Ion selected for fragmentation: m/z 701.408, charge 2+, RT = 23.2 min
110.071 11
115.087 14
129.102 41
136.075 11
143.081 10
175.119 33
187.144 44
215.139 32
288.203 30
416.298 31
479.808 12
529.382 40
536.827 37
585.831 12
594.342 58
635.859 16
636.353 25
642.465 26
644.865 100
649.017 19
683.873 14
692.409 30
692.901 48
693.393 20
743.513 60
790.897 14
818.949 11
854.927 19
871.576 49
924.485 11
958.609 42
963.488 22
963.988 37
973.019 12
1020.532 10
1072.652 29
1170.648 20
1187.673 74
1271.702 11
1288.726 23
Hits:
* ITDNSQTILKLR, secure, 99%
Calculated mass: 1400.7987 Da
Matched intensity: 69%
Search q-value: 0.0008
Source protein: Vitamin B12-dependent ribonucleotide reductase (Amuc_1970, B2UNR7)
Order taken from the database: none
Matched peaks: 175.12: y1; 288.20: y2; 416.30: y3; 529.38: y4; 642.47: y5; 743.51: y6; 871.58: y7; 958.61: y8; 479.81: y8 2+; 1072.65: y9; 536.83: y9 2+; 1187.67: y10; 594.34: y10 2+; 1288.73: y11; 644.87: y11 2+; 215.14: b2; 1170.65: y10-NH3; 585.83: y10-NH3 2+; 1271.70: y11-NH3; 635.86: y11-H2O 2+; 636.35: y11-NH3 2+; 187.14: a2

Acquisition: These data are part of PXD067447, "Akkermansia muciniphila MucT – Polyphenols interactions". Organism of origin: Akkermansia muciniphila ATCC BAA-835. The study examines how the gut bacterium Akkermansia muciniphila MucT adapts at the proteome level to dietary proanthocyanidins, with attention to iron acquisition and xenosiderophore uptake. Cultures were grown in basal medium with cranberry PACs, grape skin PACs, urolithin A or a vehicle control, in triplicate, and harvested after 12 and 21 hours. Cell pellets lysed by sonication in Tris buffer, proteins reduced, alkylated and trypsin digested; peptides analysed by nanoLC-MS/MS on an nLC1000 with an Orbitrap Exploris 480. Experimental condition: strain: MucT (ATCC BAA-835); material: cells; medium: basal medium; treatment: vehicle control; time: 12 h. For digestion, trypsin was used. Recorded with HCD fragmentation (instrument: Orbitrap Exploris 480).